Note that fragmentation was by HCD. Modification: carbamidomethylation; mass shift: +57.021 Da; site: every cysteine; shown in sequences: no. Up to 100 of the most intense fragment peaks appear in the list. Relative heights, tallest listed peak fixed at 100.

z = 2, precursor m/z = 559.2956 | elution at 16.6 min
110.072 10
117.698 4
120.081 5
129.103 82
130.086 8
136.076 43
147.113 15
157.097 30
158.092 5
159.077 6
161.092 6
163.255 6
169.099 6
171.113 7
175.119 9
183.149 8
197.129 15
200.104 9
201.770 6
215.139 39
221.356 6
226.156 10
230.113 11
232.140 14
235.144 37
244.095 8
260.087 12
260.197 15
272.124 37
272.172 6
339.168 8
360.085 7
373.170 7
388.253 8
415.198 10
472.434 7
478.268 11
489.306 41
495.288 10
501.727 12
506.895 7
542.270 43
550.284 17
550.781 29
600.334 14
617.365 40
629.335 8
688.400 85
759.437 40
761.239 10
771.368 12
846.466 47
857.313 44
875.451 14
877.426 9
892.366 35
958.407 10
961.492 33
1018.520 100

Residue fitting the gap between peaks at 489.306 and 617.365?
Taking the difference yields 128.059, in agreement with glutamine (Q), residue mass 128.059.

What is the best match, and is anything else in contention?
1. VGDSAAQTQLK: 99%

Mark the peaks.
y10: 1018.52
y6: 688.40
a2: 129.10
y8: 846.47
y4: 489.31
y5: 617.37
y7: 759.44
b3: 272.12
y9: 961.49
b2: 157.10
precursor-NH3²⁺: 550.78
precursor-H2O²⁺: 550.28
y2: 260.20
y1: 147.11
y5-NH3: 600.33
internal GDS: 260.09
internal QT: 230.11
internal AQ: 200.10
y3: 388.25
y1-NH3: 130.09
internal SA: 159.08

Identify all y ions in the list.
y1, y2, y3, y4, y5, y6, y7, y8, y9 and y10.

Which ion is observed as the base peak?
For m/z 1018.520, the assignment is y10: the last 10 residues (GDSAAQTQLK), charge 1+.